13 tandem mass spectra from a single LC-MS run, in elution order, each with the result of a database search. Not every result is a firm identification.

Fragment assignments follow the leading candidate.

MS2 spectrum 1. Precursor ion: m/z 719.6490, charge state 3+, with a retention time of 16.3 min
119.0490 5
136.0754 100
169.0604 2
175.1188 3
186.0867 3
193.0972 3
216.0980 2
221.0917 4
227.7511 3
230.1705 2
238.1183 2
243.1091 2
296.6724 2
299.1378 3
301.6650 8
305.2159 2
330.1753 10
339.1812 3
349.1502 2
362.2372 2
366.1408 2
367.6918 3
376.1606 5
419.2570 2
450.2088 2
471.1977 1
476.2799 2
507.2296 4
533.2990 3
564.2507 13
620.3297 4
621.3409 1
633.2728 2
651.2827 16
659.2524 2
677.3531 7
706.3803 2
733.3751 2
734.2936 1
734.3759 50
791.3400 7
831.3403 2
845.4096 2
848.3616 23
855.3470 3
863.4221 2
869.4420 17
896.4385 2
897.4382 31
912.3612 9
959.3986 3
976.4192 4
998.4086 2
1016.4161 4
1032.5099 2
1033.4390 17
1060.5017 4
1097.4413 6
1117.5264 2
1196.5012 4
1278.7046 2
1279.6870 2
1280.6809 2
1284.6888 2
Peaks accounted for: {"175.12": "y1", "450.21": "y3", "507.23": "y4", "564.25": "y5", "651.28": "y6", "855.35": "y8", "912.36": "y9", "1097.44": "y11", "362.24": "b1", "419.26": "b2", "476.28": "b3", "533.30": "b4", "620.33": "b5", "677.35": "b6", "734.38": "b7", "897.44": "b8", "1060.50": "b9", "1117.53": "b10", "376.16": "y2-NH3", "633.27": "y6-H2O", "791.34": "y8-CH4SO", "848.36": "y9-CH4SO", "976.42": "y10-CH4SO", "1033.44": "y11-CH4SO", "1196.50": "y12-CH4SO", "706.38": "a7", "869.44": "a8", "1032.51": "a9", "186.09": "int. GQ", "193.10": "int. GY-CO", "221.09": "int. GY", "243.11": "int. GQG", "349.15": "int. YGQ", "136.08": "imm. Y", "305.22": "whole tag"}
Candidates, best first:
- [TMTpro]-GGGGSGGYYGQGGM[Oxidation]SGGGW[Dioxidation]R (90%)
Mass error: -2.3 ppm

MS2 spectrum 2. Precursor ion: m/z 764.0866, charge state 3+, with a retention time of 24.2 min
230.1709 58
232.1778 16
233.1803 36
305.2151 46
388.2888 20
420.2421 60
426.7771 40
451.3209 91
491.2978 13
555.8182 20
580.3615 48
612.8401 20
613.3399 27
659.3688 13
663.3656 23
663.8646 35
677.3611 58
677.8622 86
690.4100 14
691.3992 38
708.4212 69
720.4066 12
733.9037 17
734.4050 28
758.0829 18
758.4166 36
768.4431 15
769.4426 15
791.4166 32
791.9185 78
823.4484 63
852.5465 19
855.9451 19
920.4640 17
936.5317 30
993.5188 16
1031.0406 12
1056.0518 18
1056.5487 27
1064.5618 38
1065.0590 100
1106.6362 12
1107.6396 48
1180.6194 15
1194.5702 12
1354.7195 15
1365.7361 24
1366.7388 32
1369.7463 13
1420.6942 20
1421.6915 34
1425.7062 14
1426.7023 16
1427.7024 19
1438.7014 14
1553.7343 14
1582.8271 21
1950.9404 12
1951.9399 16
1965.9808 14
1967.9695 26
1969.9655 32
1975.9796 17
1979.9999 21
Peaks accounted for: {"451.32": "y1", "580.36": "y2", "708.42": "y3", "823.45": "y4", "936.53": "y5", "852.55": "b2", "426.78": "b2²⁺", "491.30": "b3²⁺", "555.82": "b4²⁺", "612.84": "b5²⁺", "677.36": "b6²⁺", "733.90": "b7²⁺", "791.42": "b8²⁺", "690.41": "y3-H2O", "691.40": "y3-NH3", "758.08": "precursor-NH3³⁺", "305.22": "whole tag", "613.34": "b5²⁺ isotope", "677.86": "b6²⁺ isotope", "734.41": "b7²⁺ isotope", "758.42": "precursor-NH3³⁺ isotope", "791.92": "b8²⁺ isotope"}
Candidates, best first:
- [TMTpro]-K[TMTpro]DEENELDQEK[TMTpro] isolated at M+1 (90%)
- [TMTpro]-K[TMTpro]DEEN[Deamidated]ELDQEK[TMTpro] (10%)

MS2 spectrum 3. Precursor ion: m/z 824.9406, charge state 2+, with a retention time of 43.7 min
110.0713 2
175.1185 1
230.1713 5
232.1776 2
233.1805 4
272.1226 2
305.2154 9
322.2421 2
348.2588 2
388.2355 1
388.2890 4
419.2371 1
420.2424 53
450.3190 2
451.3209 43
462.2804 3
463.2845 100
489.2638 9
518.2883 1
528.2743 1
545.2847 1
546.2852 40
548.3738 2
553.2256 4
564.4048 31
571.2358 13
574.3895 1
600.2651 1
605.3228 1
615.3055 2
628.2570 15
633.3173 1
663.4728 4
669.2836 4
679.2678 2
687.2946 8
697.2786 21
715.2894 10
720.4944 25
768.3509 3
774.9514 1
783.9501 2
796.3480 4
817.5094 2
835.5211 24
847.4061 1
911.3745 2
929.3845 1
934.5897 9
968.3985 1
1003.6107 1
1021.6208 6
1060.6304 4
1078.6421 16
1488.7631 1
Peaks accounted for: {"451.32": "y1", "564.40": "y2", "663.47": "y3", "720.49": "y4", "835.52": "y5", "934.59": "y6", "1021.62": "y7", "1078.64": "y8", "420.24": "b1", "571.24": "b2", "628.26": "b3", "715.29": "b4", "929.38": "b6", "817.51": "y5-H2O", "1003.61": "y7-H2O", "1060.63": "y8-H2O", "553.23": "b2-H2O", "697.28": "b4-H2O", "796.35": "b5-H2O", "911.37": "b6-H2O", "968.40": "b7-H2O", "600.27": "a3", "687.29": "a4", "272.12": "int. VDG", "305.22": "whole tag"}
Candidates, best first:
- [TMTpro]-DC[Trioxidation]GSVDGVIK[TMTpro] (90%)
Mass error: +1.9 ppm

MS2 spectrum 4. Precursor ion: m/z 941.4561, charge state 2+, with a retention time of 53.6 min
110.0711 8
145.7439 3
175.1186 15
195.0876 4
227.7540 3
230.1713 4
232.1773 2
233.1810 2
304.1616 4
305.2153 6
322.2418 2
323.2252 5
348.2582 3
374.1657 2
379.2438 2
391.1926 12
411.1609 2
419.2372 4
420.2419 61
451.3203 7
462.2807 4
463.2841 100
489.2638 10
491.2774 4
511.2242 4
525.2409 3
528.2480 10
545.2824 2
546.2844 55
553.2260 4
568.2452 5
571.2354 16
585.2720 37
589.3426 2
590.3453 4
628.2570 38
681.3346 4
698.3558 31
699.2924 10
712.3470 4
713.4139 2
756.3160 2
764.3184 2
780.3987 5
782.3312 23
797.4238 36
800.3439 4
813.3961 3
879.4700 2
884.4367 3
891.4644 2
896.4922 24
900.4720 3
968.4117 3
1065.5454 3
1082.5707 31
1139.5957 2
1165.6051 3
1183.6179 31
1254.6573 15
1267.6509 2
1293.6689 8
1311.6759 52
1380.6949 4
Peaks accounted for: {"175.12": "y1", "304.16": "y2", "391.19": "y3", "528.25": "y4", "585.27": "y5", "698.36": "y6", "797.42": "y7", "896.49": "y8", "1082.57": "y9", "1183.62": "y10", "1254.66": "y11", "1311.68": "y12", "420.24": "b1", "571.24": "b2", "628.26": "b3", "699.29": "b4", "800.34": "b5", "374.17": "y3-NH3", "511.22": "y4-NH3", "568.25": "y5-NH3", "681.33": "y6-NH3", "780.40": "y7-NH3", "879.47": "y8-NH3", "1065.55": "y9-NH3", "1165.61": "y10-H2O", "1293.67": "y12-H2O", "553.23": "b2-H2O", "782.33": "b5-H2O", "968.41": "b6-H2O", "195.09": "int. GH", "411.16": "int. GHSE", "110.07": "imm. H", "305.22": "whole tag"}
Candidates, best first:
- [TMTpro]-DC[Trioxidation]GATWVVLGHSER (90%)
Mass error: -1.9 ppm

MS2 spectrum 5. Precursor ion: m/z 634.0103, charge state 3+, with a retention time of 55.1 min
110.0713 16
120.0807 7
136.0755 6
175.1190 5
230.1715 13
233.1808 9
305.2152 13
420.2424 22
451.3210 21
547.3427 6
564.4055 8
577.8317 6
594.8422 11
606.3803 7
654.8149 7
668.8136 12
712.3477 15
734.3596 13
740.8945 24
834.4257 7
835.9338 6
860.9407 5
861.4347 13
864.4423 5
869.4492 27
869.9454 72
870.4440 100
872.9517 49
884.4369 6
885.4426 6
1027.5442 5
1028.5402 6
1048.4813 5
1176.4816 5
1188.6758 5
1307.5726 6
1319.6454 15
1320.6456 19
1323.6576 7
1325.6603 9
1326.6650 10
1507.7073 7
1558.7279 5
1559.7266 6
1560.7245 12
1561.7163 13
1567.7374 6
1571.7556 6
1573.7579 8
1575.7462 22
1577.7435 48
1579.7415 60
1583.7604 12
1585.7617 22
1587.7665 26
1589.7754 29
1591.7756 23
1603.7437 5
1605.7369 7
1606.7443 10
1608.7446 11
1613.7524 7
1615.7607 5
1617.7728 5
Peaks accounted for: {"451.32": "y1", "564.41": "y2", "1188.68": "y8", "594.84": "y8²⁺", "740.89": "y10²⁺", "420.24": "b1", "712.35": "b3", "884.44": "b5", "136.08": "imm. Y", "305.22": "whole tag", "885.44": "b5 isotope"}
Candidates, best first:
- [TMTpro]-DYETATLSEIK[TMTpro] with a sodium ion in place of a proton (+21.982 Da) (unlocalised) (40%)

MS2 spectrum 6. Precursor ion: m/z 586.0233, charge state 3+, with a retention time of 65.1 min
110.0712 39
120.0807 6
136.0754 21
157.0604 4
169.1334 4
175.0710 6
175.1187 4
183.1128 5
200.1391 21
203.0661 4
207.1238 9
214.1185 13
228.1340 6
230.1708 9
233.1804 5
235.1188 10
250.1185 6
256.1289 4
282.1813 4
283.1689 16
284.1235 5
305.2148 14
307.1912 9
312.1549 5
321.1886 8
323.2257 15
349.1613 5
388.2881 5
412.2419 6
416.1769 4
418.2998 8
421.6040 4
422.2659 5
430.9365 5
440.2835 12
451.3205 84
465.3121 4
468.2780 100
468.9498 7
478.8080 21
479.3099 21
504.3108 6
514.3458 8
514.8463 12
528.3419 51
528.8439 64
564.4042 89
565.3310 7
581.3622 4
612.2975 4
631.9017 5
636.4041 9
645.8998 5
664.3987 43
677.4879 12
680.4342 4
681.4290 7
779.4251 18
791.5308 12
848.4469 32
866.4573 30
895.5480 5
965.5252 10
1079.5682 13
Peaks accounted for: {"451.32": "y1", "564.40": "y2", "677.49": "y3", "791.53": "y4", "468.28": "b1", "565.33": "b2", "664.40": "b3", "779.43": "b4", "866.46": "b5", "965.53": "b6", "1079.57": "b7", "848.45": "b5-H2O", "440.28": "a1", "636.40": "a3", "175.07": "int. N[Deamidated]S-CO", "200.14": "int. NI-CO", "203.07": "int. N[Deamidated]S", "214.12": "int. VN", "228.13": "int. NI", "312.15": "int. PVN[Deamidated]", "416.18": "int. N[Deamidated]SVN", "612.30": "int. PVN[Deamidated]SVN", "136.08": "imm. Y", "305.21": "whole tag"}
Candidates, best first:
- [TMTpro]-YPVN[Deamidated]SVNILK[TMTpro] (99%)
Mass error: +3.0 ppm

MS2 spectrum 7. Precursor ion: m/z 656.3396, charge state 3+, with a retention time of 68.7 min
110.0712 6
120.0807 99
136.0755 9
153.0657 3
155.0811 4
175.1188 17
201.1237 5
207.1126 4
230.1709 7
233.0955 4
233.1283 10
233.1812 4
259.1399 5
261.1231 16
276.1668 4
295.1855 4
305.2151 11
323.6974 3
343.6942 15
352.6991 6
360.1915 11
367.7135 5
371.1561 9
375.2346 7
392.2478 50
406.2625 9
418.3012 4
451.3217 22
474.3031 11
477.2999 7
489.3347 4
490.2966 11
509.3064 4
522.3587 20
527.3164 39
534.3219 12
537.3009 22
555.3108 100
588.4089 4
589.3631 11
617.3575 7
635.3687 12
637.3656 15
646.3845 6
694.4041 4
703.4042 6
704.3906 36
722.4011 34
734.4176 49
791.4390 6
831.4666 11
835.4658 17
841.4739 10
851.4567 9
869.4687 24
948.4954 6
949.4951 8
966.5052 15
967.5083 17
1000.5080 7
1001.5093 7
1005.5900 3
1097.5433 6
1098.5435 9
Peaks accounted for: {"175.12": "y1", "276.17": "y2", "375.23": "y3", "474.30": "y4", "637.37": "y5", "734.42": "y6", "367.71": "y6²⁺", "835.47": "y7", "966.51": "y8", "1097.54": "y9", "406.26": "b1", "477.30": "b2", "534.32": "b3", "635.37": "b4", "722.40": "b5", "869.47": "b6", "1000.51": "b7", "259.14": "y2-NH3", "948.50": "y8-H2O", "617.36": "b4-H2O", "704.39": "b5-H2O", "851.46": "b6-H2O", "694.40": "a5", "841.47": "a6", "201.12": "int. VT", "233.10": "int. MT", "233.13": "int. PY-CO", "261.12": "int. PY", "360.19": "int. PYV", "120.08": "imm. F", "136.08": "imm. Y", "305.22": "whole tag", "949.50": "y8-H2O isotope", "967.51": "y8 isotope", "1001.51": "b7 isotope", "1098.54": "y9 isotope"}
Candidates, best first:
- [TMTpro]-TAGTSFMMTPYVVTR isolated at M+1 (99%)

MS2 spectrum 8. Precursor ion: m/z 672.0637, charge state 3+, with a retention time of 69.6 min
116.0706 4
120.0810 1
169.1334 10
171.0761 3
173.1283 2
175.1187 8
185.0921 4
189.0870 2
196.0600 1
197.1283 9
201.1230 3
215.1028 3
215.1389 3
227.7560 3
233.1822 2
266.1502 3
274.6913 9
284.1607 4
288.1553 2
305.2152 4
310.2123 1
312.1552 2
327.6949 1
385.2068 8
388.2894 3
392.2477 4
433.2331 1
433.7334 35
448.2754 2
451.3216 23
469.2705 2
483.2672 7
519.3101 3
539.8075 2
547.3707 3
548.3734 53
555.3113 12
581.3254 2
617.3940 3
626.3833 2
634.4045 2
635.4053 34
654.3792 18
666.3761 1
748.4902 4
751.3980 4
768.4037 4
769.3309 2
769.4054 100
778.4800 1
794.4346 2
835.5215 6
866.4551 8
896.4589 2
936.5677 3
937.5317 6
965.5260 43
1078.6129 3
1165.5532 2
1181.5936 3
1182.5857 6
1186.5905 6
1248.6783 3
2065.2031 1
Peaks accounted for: {"451.32": "y1", "548.37": "y2", "274.69": "y2²⁺", "635.41": "y3", "748.49": "y4", "835.52": "y5", "936.57": "y6", "392.25": "b1", "555.31": "b2", "654.38": "b3", "769.41": "b4", "866.46": "b5", "965.53": "b6", "1078.61": "b7", "617.39": "y3-H2O", "751.40": "b4-H2O", "1248.68": "b9-H2O", "626.38": "a3", "937.53": "a6", "169.13": "int. PV-CO", "171.08": "int. TS-H2O", "173.13": "int. SI-CO", "185.09": "int. SP", "189.09": "int. TS", "197.13": "int. PV", "201.12": "int. SI", "215.10": "int. VD", "215.14": "int. IT", "288.16": "int. SIS", "310.21": "int. PVI", "312.16": "int. VDP", "385.21": "int. SISP", "305.22": "whole tag"}
Candidates, best first:
- [TMTpro]-SYVDPVITSISPK[TMTpro] (99%)
Mass error: +2.4 ppm

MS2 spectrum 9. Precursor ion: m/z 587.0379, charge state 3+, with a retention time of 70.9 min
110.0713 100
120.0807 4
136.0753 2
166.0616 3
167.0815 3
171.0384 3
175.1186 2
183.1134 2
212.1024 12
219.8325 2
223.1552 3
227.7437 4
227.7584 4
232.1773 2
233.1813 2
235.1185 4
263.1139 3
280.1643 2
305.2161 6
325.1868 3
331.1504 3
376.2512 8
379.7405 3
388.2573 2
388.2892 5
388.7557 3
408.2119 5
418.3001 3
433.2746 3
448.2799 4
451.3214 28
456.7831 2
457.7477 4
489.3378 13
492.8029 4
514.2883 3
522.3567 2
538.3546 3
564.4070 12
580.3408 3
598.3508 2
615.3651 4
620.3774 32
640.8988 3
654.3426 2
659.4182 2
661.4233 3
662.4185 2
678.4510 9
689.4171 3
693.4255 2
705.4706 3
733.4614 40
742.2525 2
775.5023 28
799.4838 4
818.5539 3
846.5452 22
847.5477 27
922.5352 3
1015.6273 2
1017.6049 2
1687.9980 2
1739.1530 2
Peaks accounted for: {"451.32": "y1", "564.41": "y2", "678.45": "y3", "775.50": "y4", "388.26": "y4²⁺", "456.78": "y5²⁺", "376.25": "b1", "489.34": "b2", "620.38": "b3", "733.46": "b4", "846.55": "b5", "661.42": "y3-NH3", "379.74": "y4-NH3²⁺", "705.47": "a4", "818.55": "a5", "212.10": "int. PN", "235.12": "int. HP", "325.19": "int. PNI", "110.07": "imm. H", "305.22": "whole tag", "388.76": "y4²⁺ isotope", "847.55": "b5 isotope"}
Candidates, best first:
- [TMTpro]-ALMLLHPNIK[TMTpro] isolated at M+1 (99%)

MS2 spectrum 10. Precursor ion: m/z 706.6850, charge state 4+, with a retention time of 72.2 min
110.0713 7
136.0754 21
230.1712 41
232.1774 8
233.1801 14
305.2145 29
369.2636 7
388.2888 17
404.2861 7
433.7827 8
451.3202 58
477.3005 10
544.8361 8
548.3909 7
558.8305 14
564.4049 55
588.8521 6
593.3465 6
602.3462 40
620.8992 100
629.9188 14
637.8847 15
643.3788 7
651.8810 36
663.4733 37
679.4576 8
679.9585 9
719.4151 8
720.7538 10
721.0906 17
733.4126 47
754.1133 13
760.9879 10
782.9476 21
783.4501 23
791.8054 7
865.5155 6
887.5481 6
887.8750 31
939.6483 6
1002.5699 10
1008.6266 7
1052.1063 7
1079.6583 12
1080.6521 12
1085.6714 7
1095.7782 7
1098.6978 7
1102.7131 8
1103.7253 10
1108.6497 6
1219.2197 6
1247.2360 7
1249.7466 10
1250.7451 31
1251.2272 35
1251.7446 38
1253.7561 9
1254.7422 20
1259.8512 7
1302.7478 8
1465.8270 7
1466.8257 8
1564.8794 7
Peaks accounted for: {"451.32": "y1", "564.40": "y2", "663.47": "y3", "1095.78": "y4", "548.39": "y4²⁺", "629.92": "y5²⁺", "679.46": "y6²⁺", "760.99": "y7²⁺", "369.26": "b1²⁺", "433.78": "b2²⁺", "477.30": "b3²⁺", "558.83": "b4²⁺", "602.35": "b5²⁺", "1302.75": "b6", "651.88": "b6²⁺", "1465.83": "b7", "733.41": "b7²⁺", "1564.88": "b8", "782.95": "b8²⁺", "720.75": "b10³⁺", "593.35": "b5-H2O²⁺", "136.08": "imm. Y", "305.21": "whole tag", "679.96": "y6²⁺ isotope", "721.09": "b10³⁺ isotope", "783.45": "b8²⁺ isotope", "1466.83": "b7 isotope"}
Candidates, best first:
- [TMTpro]-K[TMTpro]ESYSVYVYK[TMTpro]VLK[TMTpro] isolated at M+1 (99%)

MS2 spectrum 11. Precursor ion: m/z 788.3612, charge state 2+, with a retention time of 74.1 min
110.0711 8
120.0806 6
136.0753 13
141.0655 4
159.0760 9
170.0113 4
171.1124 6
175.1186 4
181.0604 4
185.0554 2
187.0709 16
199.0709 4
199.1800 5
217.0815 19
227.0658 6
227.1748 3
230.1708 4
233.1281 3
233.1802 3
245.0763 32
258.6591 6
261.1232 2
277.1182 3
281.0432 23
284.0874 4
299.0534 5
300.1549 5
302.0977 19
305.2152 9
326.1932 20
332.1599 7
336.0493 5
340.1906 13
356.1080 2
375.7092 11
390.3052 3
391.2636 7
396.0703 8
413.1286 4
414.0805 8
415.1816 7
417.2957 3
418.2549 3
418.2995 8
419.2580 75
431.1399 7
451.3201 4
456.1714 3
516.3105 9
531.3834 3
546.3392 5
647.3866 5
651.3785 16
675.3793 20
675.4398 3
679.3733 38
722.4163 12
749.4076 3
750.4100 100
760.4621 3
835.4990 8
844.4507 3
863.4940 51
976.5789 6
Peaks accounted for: {"170.01": "y1", "299.05": "y2", "414.08": "y3", "419.26": "b1", "516.31": "b2", "679.37": "b3", "750.41": "b4", "863.49": "b5", "976.58": "b6", "281.04": "y2-H2O", "396.07": "y3-H2O", "391.26": "a1", "651.38": "a3", "722.42": "a4", "835.50": "a5", "159.08": "int. GE-CO", "171.11": "int. LG", "187.07": "int. GE", "199.18": "int. LL-CO", "217.08": "int. ED-CO", "227.07": "int. ED-H2O", "227.17": "int. LL", "233.13": "int. PY-CO", "245.08": "int. ED", "261.12": "int. PY", "284.09": "int. GED-H2O", "300.15": "int. LGE", "302.10": "int. GED", "332.16": "int. PYA", "415.18": "int. LGED", "431.14": "int. GEDE", "136.08": "imm. Y", "305.22": "whole tag"}
Candidates, best first:
- [TMTpro]-NPYALLGEDEC[Trioxidation] (85%)
Mass error: -1.0 ppm

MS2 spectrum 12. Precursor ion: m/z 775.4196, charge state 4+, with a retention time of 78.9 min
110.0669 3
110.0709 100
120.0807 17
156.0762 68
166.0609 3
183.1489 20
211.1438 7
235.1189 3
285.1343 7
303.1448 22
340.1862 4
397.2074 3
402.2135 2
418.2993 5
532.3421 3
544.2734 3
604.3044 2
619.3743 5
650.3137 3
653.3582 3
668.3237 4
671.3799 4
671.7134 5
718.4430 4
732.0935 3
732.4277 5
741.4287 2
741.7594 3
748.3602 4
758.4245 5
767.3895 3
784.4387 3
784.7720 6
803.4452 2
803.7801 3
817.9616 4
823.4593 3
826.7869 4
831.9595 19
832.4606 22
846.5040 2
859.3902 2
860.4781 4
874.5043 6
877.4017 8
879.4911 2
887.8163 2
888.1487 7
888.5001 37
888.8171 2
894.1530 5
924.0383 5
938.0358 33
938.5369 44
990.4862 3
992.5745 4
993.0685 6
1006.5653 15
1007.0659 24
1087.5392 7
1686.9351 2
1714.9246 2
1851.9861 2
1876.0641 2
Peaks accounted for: {"156.08": "y1", "303.14": "y2", "402.21": "y3", "604.30": "y5", "748.36": "y7", "877.40": "y8", "990.49": "y9", "1087.54": "y10", "544.27": "y10²⁺", "418.30": "b1", "532.34": "b2", "619.37": "b3", "718.44": "b4", "846.50": "b5", "653.36": "b9²⁺", "758.42": "b11²⁺", "831.96": "b12²⁺", "888.50": "b13²⁺", "938.04": "b14²⁺", "1006.57": "b15²⁺", "671.38": "b15³⁺", "741.43": "b17³⁺", "784.44": "b18³⁺", "803.45": "b19³⁺", "832.46": "b20³⁺", "285.13": "y2-H2O", "859.39": "y8-H2O", "879.49": "b13-H2O²⁺", "183.15": "int. PL-CO", "211.14": "int. PL", "235.12": "int. HP", "340.19": "int. PIE", "397.21": "int. PIEG", "110.07": "imm. H", "120.08": "imm. F", "671.71": "b15³⁺ isotope", "741.76": "b17³⁺ isotope", "784.77": "b18³⁺ isotope", "803.78": "b19³⁺ isotope", "938.54": "b14²⁺ isotope", "1007.07": "b15²⁺ isotope"}
Candidates, best first:
- [TMTpro]-LNSVQSSERPLFLVHPIEGSTTVFH (99%)
Mass error: -0.9 ppm

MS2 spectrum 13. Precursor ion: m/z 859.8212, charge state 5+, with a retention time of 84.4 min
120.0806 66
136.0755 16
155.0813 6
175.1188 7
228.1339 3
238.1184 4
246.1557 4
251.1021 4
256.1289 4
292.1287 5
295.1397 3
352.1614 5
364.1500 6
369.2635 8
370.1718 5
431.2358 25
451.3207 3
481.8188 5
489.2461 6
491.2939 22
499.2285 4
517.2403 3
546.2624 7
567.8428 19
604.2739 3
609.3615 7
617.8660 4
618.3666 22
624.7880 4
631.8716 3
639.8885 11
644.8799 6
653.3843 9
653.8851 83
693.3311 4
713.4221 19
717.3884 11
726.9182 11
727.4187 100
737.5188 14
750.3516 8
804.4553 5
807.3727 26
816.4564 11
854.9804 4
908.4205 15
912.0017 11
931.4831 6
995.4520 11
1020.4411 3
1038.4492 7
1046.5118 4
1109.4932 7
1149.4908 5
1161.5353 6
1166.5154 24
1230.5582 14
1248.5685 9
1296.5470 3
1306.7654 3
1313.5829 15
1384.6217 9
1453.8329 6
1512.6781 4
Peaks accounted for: {"175.12": "y1", "246.16": "y2", "431.24": "y4", "546.26": "y5", "693.33": "y6", "750.35": "y7", "807.37": "y8", "908.42": "y9", "995.45": "y10", "1109.49": "y11", "1166.52": "y12", "1313.58": "y13", "1384.62": "y14", "1512.68": "y15", "737.52": "b1", "369.26": "b1²⁺", "481.82": "b4²⁺", "567.84": "b6²⁺", "618.37": "b7²⁺", "1306.77": "b8", "653.89": "b8²⁺", "1453.83": "b9", "727.42": "b9²⁺", "804.46": "b11²⁺", "854.98": "b12²⁺", "912.00": "b14²⁺", "1149.49": "y12-NH3", "1296.55": "y13-NH3", "609.36": "b7-H2O²⁺", "644.88": "b8-H2O²⁺", "155.08": "int. PG", "238.12": "int. PGT-H2O", "256.13": "int. PGT", "292.13": "int. YQ", "364.15": "int. TFD", "370.17": "int. PGTGG", "517.24": "int. PGTGGF", "120.08": "imm. F", "136.08": "imm. Y"}
Candidates, best first:
- [TMTpro]-K[TMTpro]PGAGDTAFPGTGGFSATFDYQQAFGNSTGGFDGQAR isolated at M+1 (98%)

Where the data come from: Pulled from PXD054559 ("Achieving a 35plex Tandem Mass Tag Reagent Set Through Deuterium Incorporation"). Origin (species): Homo sapiens. Experimental condition: material: cells. Protease: trypsin. Fragmentation: HCD.